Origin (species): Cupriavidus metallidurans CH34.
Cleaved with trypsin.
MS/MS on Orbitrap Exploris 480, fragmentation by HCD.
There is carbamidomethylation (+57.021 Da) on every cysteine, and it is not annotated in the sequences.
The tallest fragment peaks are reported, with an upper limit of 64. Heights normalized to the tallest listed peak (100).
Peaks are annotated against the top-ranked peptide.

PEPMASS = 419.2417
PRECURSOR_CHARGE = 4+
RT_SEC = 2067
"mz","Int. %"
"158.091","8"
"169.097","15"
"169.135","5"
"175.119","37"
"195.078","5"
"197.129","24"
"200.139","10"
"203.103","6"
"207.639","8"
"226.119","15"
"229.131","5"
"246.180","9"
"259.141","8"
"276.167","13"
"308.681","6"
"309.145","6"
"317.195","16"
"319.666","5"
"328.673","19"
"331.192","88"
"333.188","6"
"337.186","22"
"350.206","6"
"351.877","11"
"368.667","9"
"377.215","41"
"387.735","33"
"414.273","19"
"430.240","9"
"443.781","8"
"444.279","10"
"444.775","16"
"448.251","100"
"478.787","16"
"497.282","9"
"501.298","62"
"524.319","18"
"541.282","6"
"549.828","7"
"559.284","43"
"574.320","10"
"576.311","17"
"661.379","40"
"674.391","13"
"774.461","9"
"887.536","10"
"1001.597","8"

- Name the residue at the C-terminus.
  R, that is, arginine.

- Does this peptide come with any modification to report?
  Modifications to report: none.

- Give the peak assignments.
  175.12 = y1; 276.17 = y2; 377.22 = y3; 448.25 = y4; 576.31 = y5; 337.19 = y6^2; 524.32 = b6; 661.38 = b7; 331.19 = b7^2; 774.46 = b8; 387.74 = b8^2; 444.28 = b9^2; 1001.60 = b10; 501.30 = b10^2; 549.83 = b11^2; 158.09 = y1-NH3; 259.14 = y2-NH3; 430.24 = y4-H2O; 559.28 = y5-NH3; 328.67 = y6-NH3^2; 169.14 = PV-CO internal; 197.13 = PV internal; 200.14 = AK internal; 203.10 = TT internal; 226.12 = PQ internal

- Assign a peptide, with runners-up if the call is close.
  GAAKPVHILNPQATTR (prob. 99%)